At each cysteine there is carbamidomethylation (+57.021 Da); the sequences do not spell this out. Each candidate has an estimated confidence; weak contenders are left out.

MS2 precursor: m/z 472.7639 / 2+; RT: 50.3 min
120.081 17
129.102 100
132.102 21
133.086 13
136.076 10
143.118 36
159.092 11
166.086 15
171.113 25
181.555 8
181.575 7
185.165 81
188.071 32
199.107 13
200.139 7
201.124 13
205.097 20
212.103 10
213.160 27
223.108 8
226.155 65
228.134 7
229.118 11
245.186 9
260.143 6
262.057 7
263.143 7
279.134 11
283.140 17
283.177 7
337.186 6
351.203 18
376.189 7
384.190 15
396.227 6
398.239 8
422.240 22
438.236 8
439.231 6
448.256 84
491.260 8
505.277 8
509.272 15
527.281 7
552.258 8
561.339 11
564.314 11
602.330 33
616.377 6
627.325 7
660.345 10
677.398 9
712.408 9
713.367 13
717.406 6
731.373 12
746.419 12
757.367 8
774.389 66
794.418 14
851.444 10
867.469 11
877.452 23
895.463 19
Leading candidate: TPNAIPKGF
Match confidence: secure
Formula: C44H69N11O12 | Explained intensity: 26% | Bond coverage: 7 of 8 | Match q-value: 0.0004
Assignments:
* 120.081 = immonium F
* 166.086 = y1+
* 171.113 = a2+
* 199.107 = b2+
* 205.097 = y2-H2O+
* 223.108 = y2+
* 283.140 = int. PNA
* 283.177 = int. PKG
* 351.203 = y3+
* 384.190 = b4+
* 396.227 = int. PNAI
* 422.240 = y8++
* 448.256 = y4+
* 561.339 = y5+
* 746.419 = y7+

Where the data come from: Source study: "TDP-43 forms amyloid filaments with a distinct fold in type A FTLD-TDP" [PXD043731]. The sample derives from Homo sapiens. The peptides come from proteins digested with chymotrypsin. MS2 spectra: HCD, acquired on Orbitrap Eclipse.